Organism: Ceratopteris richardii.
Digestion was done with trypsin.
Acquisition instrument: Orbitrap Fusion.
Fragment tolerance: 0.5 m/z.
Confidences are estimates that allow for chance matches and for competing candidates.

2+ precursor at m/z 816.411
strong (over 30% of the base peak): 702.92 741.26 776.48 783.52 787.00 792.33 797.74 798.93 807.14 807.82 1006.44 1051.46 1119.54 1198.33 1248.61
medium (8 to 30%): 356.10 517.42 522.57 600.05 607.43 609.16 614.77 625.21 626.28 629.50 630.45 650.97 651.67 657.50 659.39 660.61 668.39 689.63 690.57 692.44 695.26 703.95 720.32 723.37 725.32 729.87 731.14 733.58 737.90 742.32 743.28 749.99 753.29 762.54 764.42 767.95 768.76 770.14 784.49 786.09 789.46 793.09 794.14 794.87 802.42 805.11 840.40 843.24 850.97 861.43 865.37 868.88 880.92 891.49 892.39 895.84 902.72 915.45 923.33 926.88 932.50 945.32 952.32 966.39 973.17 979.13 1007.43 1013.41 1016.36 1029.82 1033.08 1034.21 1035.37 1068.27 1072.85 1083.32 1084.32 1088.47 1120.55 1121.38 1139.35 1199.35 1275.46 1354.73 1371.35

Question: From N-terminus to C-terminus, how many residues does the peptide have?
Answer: Peptide length = 15 residues.

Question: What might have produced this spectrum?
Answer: VANVEIDVPAMM[Oxidation]AQK
Chance of being right: 0.85
Runners-up: VANVEIDVPAM[Oxidation]MAQK (0.15)
Positional isomers that this scan does not fully resolve.

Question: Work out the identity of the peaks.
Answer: {"626.28": "b6", "695.26": "y6", "723.37": "b7-H2O", "741.26": "b7", "742.32": "b7 isotope", "792.33": "y7", "807.14": "prec-H2O^2", "840.40": "b8", "891.49": "y8", "892.39": "y8 isotope", "1006.44": "y9", "1007.43": "y9 isotope", "1119.54": "y10", "1120.55": "y10 isotope", "1248.61": "y11"}

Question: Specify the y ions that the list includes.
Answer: y6, y7, y8, y9, y10 and y11.

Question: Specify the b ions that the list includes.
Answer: b6, b7 and b8.

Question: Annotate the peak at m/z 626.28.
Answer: That's b6 at m/z 626.28, in other words the first 6 residues (VANVEI), charge 1+.

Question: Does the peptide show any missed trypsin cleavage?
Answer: Count: 0.